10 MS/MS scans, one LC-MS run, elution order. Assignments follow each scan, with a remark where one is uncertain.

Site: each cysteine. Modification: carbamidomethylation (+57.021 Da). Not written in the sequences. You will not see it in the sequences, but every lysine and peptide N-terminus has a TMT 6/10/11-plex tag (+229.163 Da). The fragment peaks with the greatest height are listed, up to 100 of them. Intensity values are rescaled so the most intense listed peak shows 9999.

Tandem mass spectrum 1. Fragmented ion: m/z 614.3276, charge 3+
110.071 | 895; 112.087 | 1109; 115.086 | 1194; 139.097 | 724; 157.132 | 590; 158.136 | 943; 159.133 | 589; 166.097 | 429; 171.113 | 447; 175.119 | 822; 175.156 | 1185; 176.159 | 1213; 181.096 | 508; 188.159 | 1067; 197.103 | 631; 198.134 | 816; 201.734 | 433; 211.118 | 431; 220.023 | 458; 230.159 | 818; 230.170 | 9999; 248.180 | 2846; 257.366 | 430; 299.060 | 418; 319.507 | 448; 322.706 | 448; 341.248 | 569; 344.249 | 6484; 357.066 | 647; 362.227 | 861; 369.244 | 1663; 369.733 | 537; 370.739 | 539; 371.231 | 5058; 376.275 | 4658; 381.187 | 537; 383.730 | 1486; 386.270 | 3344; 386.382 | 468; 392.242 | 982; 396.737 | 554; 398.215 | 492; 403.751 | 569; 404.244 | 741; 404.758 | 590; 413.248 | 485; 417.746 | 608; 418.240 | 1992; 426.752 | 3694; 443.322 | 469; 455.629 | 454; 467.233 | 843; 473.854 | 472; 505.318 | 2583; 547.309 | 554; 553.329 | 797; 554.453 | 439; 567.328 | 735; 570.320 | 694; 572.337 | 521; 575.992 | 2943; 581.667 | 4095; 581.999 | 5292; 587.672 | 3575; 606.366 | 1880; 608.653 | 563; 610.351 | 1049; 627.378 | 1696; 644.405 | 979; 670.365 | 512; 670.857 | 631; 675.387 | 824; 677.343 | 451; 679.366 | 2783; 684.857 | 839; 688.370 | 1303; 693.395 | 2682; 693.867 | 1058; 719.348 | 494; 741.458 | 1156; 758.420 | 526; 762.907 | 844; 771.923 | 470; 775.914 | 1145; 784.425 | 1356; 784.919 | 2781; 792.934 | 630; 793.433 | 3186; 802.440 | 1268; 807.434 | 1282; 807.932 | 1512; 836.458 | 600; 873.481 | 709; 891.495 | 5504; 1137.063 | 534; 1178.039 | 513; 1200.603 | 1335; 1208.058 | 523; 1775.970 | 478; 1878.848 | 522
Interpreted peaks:
  376.275 y1 +K
  505.318 y2 +E
  606.366 y3 +T
  693.395 y4 +S
  891.495 y6 +PT
  386.270 b1 +R
  627.378 b4 +PSG
  392.242 b5++ +R
  675.387 y4-H2O
  873.481 y6-H2O
  679.366 y11-H3PO4++
  719.348 y11-H2O++
  553.329 b3-NH3
  610.351 b4-NH3
  383.730 b5-NH3++
  426.752 b6-H3PO4++
  467.233 b6-NH3++
  581.667 precursor-H3PO4+++
  608.653 precursor-NH3+++
  398.215 PSGR internal
  112.087 Imm-R-NH3
  230.170 cleaved tag
  581.999 precursor-H3PO4+++ isotope
Candidates:
1) RPSGRS[Phospho]PTSTEK 0.99

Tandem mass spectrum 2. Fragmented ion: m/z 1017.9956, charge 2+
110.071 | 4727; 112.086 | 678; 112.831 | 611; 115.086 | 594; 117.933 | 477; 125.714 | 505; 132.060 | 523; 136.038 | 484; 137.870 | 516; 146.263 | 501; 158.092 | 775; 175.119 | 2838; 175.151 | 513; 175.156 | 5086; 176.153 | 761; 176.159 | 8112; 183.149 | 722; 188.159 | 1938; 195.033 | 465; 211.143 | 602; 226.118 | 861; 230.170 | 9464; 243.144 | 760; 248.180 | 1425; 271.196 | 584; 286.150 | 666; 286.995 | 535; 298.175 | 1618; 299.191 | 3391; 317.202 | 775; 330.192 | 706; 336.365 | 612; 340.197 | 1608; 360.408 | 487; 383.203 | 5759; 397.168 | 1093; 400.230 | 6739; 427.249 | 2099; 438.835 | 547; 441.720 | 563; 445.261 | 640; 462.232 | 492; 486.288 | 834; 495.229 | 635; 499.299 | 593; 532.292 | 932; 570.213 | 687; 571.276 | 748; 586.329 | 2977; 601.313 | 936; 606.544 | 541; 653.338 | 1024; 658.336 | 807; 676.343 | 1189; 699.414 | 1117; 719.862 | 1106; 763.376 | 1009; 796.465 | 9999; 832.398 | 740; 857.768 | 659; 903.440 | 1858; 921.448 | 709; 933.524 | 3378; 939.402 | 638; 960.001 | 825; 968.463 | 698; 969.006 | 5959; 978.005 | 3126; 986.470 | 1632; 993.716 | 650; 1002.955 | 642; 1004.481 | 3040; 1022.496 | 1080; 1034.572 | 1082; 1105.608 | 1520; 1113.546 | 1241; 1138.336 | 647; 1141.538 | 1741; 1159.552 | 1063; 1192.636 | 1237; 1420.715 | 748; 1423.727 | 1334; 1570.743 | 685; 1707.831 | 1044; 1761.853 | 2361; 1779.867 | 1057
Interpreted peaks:
  175.119 y1 +R
  400.230 y4 +PGA
  499.299 y5 +V
  586.329 y6 +S
  699.414 y7 +I
  796.465 y8 +P
  933.524 y9 +H
  1034.572 y10 +T
  1105.608 y11 +A
  317.202 b1 +S
  445.261 b2 +Q
  532.292 b3 +S
  676.343 b5 +SG
  763.376 b6 +S
  158.092 y1-NH3
  286.150 y3-NH3
  383.203 y4-NH3
  427.249 b2-H2O
  601.313 b4-H2O
  658.336 b5-H2O
  832.398 b7-H3PO4
  903.440 b8-H3PO4
  1004.481 b9-H3PO4
  1141.538 b10-H3PO4
  571.276 b10-H3PO4++
  719.862 b13-H3PO4++
  969.006 precursor-H3PO4++
  183.149 PI-CO internal
  211.143 PI internal
  226.118 PGA internal
  298.175 PIS internal
  110.071 Imm-H
  112.086 Imm-R-NH3
  230.170 cleaved tag
Candidates:
1) SQSSGSS[Phospho]ATHPISVPGAR 0.40
2) SQSSGS[Phospho]SATHPISVPGAR 0.30
3) SQS[Phospho]SGSSATHPISVPGAR 0.15
4) SQSS[Phospho]GSSATHPISVPGAR 0.10
The peaks do not settle the modification site.

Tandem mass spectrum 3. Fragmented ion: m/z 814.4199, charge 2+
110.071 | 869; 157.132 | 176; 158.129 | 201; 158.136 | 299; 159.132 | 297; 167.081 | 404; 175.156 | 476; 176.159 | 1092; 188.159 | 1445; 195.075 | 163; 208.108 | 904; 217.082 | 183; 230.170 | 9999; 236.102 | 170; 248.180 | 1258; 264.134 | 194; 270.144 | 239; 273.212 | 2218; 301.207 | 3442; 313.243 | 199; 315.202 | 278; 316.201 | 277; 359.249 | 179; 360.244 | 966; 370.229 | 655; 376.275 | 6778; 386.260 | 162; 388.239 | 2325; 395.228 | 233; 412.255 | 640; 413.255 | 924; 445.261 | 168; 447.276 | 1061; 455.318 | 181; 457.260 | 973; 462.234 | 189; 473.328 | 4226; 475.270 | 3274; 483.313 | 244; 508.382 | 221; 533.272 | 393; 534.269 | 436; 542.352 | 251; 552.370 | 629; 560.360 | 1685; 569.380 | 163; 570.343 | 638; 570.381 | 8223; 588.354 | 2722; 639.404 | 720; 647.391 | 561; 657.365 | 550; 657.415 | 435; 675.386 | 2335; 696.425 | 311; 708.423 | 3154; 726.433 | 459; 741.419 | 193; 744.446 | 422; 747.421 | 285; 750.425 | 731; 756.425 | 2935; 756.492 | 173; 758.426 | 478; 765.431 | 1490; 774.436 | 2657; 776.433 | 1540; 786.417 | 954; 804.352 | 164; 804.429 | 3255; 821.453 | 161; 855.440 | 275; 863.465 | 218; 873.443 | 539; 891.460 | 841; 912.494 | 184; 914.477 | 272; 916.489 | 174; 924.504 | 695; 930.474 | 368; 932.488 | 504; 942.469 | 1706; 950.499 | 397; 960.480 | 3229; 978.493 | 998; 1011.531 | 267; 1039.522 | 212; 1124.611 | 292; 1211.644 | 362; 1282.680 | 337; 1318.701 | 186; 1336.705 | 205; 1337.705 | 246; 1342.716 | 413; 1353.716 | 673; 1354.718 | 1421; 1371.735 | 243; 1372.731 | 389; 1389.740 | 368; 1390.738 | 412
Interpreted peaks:
  376.275 y1 +K
  473.328 y2 +P
  570.381 y3 +P
  301.207 b1 +A
  388.239 b2 +S
  475.270 b3 +S
  588.354 b4 +L
  675.386 b5 +S
  804.429 b6 +E
  891.460 b7 +S
  359.249 y1-NH3
  455.318 y2-H2O
  552.370 y3-H2O
  639.404 y4-H3PO4
  726.433 y5-H3PO4
  370.229 b2-H2O
  457.260 b3-H2O
  570.343 b4-H2O
  786.417 b6-H2O
  873.443 b7-H2O
  960.480 b8-H3PO4
  273.212 a1
  360.244 a2
  447.276 a3
  560.360 a4
  647.391 a5
  776.433 a6
  863.465 a7
  765.431 precursor-H3PO4++
  217.082 SE internal
  230.170 cleaved tag
Candidates:
1) ASSLSESS[Phospho]PPK 0.90
2) ASSLSES[Phospho]SPPK 0.05
The peaks do not settle the modification site.

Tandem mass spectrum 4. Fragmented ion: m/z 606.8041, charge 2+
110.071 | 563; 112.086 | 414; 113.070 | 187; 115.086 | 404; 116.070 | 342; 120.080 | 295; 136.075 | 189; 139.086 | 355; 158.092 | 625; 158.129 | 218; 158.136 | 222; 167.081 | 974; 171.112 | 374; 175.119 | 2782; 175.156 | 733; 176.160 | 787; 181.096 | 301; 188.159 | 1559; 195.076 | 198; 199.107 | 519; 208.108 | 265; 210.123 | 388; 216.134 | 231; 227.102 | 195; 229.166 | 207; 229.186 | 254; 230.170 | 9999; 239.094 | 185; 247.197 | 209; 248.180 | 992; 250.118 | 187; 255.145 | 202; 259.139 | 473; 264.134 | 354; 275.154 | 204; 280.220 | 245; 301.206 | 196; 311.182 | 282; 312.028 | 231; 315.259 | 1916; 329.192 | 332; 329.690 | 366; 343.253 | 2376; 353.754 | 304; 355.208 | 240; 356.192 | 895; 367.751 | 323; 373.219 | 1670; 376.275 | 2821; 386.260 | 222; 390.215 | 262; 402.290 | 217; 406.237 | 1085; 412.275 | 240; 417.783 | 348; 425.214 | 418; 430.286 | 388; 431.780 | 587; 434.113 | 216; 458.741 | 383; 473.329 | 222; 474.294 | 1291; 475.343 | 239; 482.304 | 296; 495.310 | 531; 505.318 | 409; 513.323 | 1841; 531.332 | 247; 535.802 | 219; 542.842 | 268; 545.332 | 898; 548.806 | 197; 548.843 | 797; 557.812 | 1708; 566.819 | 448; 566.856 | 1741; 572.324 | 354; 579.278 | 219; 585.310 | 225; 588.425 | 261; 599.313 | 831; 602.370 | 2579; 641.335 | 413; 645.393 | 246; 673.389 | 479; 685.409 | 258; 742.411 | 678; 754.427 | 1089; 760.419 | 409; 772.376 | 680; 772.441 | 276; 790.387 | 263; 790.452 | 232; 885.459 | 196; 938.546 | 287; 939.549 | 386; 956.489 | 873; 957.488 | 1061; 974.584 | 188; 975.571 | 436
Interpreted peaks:
  175.119 y1 +R
  373.219 y3 +PT
  343.253 b1 +L
  474.294 b2 +M
  545.332 b3 +A
  673.389 b5 +GA
  158.092 y1-NH3
  259.139 y2-NH3
  355.208 y3-H2O
  356.192 y3-NH3
  641.335 y7-H3PO4
  772.376 y8-H3PO4
  742.411 b6-H3PO4
  315.259 a1
  645.393 a5
  557.812 precursor-H3PO4++
  112.086 Imm-R-NH3
  230.170 cleaved tag
Candidates:
1) LMAGAS[Phospho]PTR 0.99

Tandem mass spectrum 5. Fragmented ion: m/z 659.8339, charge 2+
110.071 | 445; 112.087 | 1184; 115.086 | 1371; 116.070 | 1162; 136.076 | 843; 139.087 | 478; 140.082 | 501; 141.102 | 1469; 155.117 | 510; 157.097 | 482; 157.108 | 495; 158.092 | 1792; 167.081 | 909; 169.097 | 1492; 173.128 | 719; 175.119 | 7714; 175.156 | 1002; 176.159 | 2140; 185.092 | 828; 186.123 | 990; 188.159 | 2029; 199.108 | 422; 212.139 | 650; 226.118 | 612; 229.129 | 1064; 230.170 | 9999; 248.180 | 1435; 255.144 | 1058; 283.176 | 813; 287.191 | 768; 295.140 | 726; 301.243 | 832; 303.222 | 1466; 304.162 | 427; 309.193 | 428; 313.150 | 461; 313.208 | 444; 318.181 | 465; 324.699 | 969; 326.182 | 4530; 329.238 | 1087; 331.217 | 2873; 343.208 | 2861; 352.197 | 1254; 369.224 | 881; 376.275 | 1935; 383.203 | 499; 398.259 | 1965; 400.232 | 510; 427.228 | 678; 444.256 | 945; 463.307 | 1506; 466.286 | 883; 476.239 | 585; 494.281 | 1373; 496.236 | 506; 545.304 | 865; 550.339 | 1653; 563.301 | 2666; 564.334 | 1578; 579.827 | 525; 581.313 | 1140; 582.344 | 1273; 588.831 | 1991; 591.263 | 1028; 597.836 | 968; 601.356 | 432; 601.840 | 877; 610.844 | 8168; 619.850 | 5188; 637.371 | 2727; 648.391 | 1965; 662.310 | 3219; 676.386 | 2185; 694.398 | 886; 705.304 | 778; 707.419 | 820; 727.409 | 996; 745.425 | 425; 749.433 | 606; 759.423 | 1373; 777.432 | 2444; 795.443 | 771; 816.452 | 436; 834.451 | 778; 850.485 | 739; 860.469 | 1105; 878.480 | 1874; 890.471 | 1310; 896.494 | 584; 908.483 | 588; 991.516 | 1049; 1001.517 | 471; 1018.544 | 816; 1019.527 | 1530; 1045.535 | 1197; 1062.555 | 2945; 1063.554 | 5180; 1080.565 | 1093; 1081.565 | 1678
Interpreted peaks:
  175.119 y1 +R
  343.208 y3 +PA
  444.256 y4 +T
  331.217 b1 +T
  494.281 b2 +Y
  581.313 b3 +S
  694.398 b4 +L
  157.108 y1-H2O
  158.092 y1-NH3
  229.129 y2-NH3
  326.182 y3-NH3
  427.228 y4-NH3
  727.409 y7-H3PO4
  890.471 y8-H3PO4
  563.301 b3-H2O
  676.386 b4-H2O
  777.432 b5-H3PO4
  878.480 b6-H3PO4
  303.222 a1
  466.286 a2
  610.844 precursor-H3PO4++
  112.087 Imm-R-NH3
  136.076 Imm-Y
  230.170 cleaved tag
Candidates:
1) TYSLT[Phospho]TPAR 0.50
2) TYS[Phospho]LTTPAR 0.35
3) TYSLTT[Phospho]PAR 0.10
The peaks do not settle the modification site.

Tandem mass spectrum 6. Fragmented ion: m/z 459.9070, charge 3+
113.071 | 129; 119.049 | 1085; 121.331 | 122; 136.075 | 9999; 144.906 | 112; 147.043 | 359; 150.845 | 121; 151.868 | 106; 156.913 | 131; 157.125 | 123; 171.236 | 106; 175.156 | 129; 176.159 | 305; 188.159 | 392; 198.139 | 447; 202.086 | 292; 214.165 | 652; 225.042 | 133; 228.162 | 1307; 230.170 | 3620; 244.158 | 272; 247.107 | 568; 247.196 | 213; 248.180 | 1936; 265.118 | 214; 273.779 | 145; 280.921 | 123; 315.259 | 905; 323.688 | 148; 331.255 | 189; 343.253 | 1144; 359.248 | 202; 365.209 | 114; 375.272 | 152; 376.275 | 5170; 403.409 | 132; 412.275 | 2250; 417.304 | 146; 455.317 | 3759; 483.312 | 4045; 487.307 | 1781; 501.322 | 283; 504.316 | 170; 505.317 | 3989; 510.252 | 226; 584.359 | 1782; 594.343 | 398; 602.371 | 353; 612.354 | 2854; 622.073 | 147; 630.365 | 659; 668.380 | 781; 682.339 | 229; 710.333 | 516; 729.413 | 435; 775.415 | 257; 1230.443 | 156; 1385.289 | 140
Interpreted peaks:
  376.275 y1 +K
  505.317 y2 +E
  668.380 y3 +Y
  343.253 b1 +L
  510.252 b2 +S[Phospho]
  710.333 b4 +AE
  359.248 y1-NH3
  487.307 y2-H2O
  244.158 y2-H2O++
  412.275 b2-H3PO4
  483.312 b3-H3PO4
  612.354 b4-H3PO4
  775.415 b5-H3PO4
  315.259 a1
  682.339 a4
  136.075 Imm-Y
  230.170 cleaved tag
Candidates:
1) LS[Phospho]AEYEK 0.99

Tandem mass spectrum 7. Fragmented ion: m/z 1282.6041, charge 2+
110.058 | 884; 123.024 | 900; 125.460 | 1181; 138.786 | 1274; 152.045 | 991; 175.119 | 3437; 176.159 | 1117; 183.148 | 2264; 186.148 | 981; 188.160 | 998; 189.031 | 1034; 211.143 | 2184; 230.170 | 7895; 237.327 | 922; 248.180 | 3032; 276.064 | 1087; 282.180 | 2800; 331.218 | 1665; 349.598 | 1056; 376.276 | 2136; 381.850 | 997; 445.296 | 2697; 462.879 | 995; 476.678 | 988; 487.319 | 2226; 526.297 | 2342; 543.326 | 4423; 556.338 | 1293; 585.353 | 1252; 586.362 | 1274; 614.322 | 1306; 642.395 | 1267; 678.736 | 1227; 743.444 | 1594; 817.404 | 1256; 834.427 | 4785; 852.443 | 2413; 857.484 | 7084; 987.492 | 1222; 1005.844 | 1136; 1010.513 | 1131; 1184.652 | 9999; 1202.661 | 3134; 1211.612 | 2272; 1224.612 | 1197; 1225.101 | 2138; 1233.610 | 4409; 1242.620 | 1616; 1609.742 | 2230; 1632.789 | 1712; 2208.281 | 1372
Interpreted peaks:
  175.119 y1 +R
  543.326 y5
  642.395 y6 +V
  743.444 y7 +T
  857.484 y8 +N
  1632.789 y15
  331.218 b1 +T
  487.319 b2 +R
  526.297 y5-NH3
  556.338 b3-H3PO4
  834.427 b5-H3PO4
  1609.742 b12-H3PO4
  1233.610 precursor-H3PO4++
  282.180 PLA internal
  230.170 cleaved tag
Candidates:
1) TRS[Phospho]YDNLTTACDNTVPLASR 0.85

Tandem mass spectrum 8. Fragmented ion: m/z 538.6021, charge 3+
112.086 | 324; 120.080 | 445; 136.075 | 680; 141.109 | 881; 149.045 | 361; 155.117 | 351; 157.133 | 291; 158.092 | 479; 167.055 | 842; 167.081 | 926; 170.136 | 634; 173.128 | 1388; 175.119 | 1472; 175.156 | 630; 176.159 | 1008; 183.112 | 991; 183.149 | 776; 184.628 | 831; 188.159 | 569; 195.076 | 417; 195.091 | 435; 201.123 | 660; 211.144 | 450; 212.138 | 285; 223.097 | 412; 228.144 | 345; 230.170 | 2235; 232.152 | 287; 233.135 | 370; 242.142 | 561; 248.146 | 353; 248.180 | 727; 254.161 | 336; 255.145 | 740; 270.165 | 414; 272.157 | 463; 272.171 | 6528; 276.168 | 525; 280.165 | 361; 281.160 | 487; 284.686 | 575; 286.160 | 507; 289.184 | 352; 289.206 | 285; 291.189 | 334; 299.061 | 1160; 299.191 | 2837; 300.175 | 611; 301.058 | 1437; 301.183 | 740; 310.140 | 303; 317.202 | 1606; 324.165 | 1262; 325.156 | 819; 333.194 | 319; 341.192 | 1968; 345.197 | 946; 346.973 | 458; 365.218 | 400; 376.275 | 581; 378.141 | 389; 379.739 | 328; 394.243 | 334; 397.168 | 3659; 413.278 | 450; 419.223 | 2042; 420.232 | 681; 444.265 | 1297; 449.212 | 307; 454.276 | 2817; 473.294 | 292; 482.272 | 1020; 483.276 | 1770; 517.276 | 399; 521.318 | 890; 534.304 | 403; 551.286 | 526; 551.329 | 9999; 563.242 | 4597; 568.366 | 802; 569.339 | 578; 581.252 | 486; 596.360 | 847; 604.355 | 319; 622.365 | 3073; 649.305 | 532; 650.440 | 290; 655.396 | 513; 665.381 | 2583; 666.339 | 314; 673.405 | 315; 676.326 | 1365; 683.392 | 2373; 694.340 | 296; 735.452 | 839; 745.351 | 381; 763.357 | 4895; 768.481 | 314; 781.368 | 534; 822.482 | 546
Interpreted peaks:
  175.119 y1 +R
  272.171 y2 +P
  649.305 y5 +PLS[Phospho]
  325.156 y5++
  517.276 y9++
  397.168 b1 +S[Phospho]
  581.252 b3 +PS
  694.340 b4 +L
  781.368 b5 +S
  158.092 y1-NH3
  254.161 y2-H2O
  255.145 y2-NH3
  341.192 y3-H3PO4
  454.276 y4-H3PO4
  551.329 y5-H3PO4
  276.168 y5-H3PO4++
  622.365 y6-H3PO4
  735.452 y7-H3PO4
  822.482 y8-H3PO4
  483.276 b3-H3PO4
  563.242 b3-H2O
  596.360 b4-H3PO4
  676.326 b4-H2O
  683.392 b5-H3PO4
  763.357 b5-H2O
  666.339 a4
  173.128 SL-CO internal
  183.112 SL-H2O internal
  183.149 PL-CO internal
  201.123 SL internal
  211.144 PL internal
  272.157 SLA internal
  378.141 PLS[Phospho] internal
  112.086 Imm-R-NH3
  230.170 cleaved tag
Candidates:
1) S[Phospho]PSLSLAPLS[Phospho]PR 0.95

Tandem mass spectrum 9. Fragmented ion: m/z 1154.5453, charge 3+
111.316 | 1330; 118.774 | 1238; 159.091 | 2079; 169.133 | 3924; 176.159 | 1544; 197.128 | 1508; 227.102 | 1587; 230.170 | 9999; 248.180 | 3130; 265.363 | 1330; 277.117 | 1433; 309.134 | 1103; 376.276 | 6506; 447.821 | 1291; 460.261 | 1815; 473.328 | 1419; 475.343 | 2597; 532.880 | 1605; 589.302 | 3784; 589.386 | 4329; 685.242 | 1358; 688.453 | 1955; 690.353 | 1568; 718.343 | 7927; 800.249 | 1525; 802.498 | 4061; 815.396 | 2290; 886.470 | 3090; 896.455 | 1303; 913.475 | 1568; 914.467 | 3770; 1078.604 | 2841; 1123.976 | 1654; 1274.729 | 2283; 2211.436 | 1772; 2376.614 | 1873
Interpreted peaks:
  376.276 y1 +K
  475.343 y2 +V
  589.386 y3 +N
  688.453 y4 +V
  802.498 y5 +N
  1078.604 y7 +FE
  1274.729 y9 +PV
  460.261 b2 +TE
  589.302 b3 +E
  718.343 b4 +E
  815.396 b5 +P
  914.467 b6 +V
  896.455 b6-H2O
  690.353 a4
  886.470 a6
  169.133 PV-CO internal
  197.128 PV internal
  227.102 EP internal
  277.117 FE internal
  159.091 Imm-W
  230.170 cleaved tag
Candidates:
1) TEEEPVS[Phospho]GSSGSWDQSSQPVFENVNVK 0.20
2) TEEEPVSGS[Phospho]SGSWDQSSQPVFENVNVK 0.20
3) TEEEPVSGSS[Phospho]GSWDQSSQPVFENVNVK 0.15
4) TEEEPVSGSSGS[Phospho]WDQSSQPVFENVNVK 0.10
The peaks do not settle the modification site.

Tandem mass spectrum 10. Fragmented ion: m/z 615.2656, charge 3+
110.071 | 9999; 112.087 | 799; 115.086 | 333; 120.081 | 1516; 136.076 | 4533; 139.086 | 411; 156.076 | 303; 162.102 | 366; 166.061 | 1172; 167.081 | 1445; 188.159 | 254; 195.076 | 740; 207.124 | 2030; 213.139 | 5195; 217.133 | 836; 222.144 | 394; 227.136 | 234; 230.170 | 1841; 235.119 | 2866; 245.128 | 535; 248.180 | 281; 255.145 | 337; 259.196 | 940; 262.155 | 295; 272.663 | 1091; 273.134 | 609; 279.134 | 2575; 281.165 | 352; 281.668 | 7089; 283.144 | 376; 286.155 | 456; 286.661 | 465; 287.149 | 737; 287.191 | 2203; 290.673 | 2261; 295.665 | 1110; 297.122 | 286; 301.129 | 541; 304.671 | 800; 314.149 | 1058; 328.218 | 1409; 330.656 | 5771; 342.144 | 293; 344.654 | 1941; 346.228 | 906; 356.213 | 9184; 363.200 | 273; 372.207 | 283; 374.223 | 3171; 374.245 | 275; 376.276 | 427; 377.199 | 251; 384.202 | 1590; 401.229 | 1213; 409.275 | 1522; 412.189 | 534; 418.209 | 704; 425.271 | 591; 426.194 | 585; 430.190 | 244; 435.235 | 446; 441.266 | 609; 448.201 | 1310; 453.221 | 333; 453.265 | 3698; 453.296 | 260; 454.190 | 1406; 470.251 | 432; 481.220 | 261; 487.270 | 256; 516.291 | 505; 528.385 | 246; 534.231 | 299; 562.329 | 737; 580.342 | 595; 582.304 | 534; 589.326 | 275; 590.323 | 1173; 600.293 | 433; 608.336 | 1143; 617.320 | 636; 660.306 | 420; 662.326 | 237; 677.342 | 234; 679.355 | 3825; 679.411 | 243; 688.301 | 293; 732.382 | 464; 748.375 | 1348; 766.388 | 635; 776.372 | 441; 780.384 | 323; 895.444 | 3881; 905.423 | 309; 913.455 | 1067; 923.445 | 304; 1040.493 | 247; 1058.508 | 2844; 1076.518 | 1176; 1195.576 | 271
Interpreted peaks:
  279.134 y2 +PY
  435.235 y3 +R
  582.304 y4 +F
  679.355 y5 +P
  287.191 b1 +G
  454.190 b2 +S[Phospho]
  688.301 b4 +PH
  344.654 b4++
  418.209 y3-NH3
  283.144 y4-NH3++
  662.326 y5-NH3
  748.375 y6-H3PO4
  895.444 y7-H3PO4
  1058.508 y8-H3PO4
  1195.576 y9-H3PO4
  356.213 b2-H3PO4
  453.265 b3-H3PO4
  590.323 b4-H3PO4
  295.665 b4-H3PO4++
  377.199 b5-H3PO4++
  534.231 b7-H3PO4++
  259.196 a1
  660.306 a4
  207.124 PH-CO internal
  217.133 PF-CO internal
  235.119 PH internal
  245.128 PF internal
  273.134 HY-CO internal
  301.129 HY internal
  401.229 PFR internal
  448.201 HYF internal
  110.071 Imm-H
  112.087 Imm-R-NH3
  120.081 Imm-F
  136.076 Imm-Y
  230.170 cleaved tag
Candidates:
1) GS[Phospho]PHYFS[Phospho]PFRPY 0.99

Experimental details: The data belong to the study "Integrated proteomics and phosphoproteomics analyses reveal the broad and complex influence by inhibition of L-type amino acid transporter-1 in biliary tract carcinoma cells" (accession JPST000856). The sample material stems from Homo sapiens. Cells treated with JPH203 for 1 day; proteins digested, TMT-labelled, phosphopeptides enriched by immobilized metal affinity chromatography (IMAC) or whole proteome analysed; fractionated; LC-MS/MS on Q Exactive with MS2-based TMT quantitation. Experimental condition: strain: KKU-213; material: biliary tract cancer cells; extract: IMAC phosphopeptide enrichment. Digested with trypsin. MS used: Q Exactive.